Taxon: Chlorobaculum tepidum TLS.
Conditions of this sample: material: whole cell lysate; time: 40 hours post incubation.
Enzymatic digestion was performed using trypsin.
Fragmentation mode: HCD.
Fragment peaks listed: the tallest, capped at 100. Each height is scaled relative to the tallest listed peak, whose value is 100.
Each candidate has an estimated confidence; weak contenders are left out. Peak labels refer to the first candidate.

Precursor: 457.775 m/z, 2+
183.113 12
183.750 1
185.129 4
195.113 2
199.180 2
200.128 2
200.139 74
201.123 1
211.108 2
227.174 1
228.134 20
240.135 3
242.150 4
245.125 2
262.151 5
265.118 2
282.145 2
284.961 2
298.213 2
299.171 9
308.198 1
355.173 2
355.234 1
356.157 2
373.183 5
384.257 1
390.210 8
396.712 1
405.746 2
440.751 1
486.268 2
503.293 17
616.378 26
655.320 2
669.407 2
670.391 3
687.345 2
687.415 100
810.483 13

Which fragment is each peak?
262.151 = y2 +SR, 390.210 = y3 +Q, 503.293 = y4 +L, 616.378 = y5 +L, 687.415 = y6 +A, 228.134 = b2 +NI, 299.171 = b3 +A, 245.125 = y2-17, 373.183 = y3-17, 486.268 = y4-17, 669.407 = y6-18, 670.391 = y6-17, 211.108 = b2-17, 282.145 = b3-17, 200.139 = a2, 185.129 = int IA, 199.180 = int LL-28, 227.174 = int LL, 242.150 = int LQ, 298.213 = int IAL, 355.234 = int LLQ

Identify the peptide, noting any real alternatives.
1. NIALLQSR [99%]